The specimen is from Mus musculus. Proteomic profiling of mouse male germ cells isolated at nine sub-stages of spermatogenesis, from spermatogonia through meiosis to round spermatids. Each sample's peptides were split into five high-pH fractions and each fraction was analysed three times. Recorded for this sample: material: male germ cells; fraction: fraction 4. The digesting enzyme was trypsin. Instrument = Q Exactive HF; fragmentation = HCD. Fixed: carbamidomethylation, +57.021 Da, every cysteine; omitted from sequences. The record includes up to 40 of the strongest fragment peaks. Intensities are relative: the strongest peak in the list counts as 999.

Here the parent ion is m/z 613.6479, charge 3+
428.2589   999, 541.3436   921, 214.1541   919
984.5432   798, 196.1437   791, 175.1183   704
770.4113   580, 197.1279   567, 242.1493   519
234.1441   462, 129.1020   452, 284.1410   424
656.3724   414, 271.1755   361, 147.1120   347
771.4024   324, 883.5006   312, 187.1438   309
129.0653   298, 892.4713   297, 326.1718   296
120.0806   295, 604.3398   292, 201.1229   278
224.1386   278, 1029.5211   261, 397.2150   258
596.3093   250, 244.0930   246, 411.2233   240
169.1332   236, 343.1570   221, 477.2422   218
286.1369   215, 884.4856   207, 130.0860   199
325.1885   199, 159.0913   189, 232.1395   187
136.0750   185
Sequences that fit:
1. GDIQPWLHSGSNSLLSK [90%]
Elemental formula: C81H127N23O26; Calculated monoisotopic mass: 1837.9323 Da; Intensity explained: 16%; Cleavages seen: 5 of 16; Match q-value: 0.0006; Protein match: Protein zwilch homolog (Zwilch, Q8R060); Residues: 378-394; Neutral mass: 1837.922 Da; Residues whose order the peaks leave open: G1-I3, Q4-L7, S9-L15
Peak annotations:
- y1-18, 129.1020
- y1-17, 130.0860
- y1, 147.1120
- imm. W, 159.0913
- y2, 234.1441
- b3, 286.1369
- y9, 892.4713
- y10, 1029.5211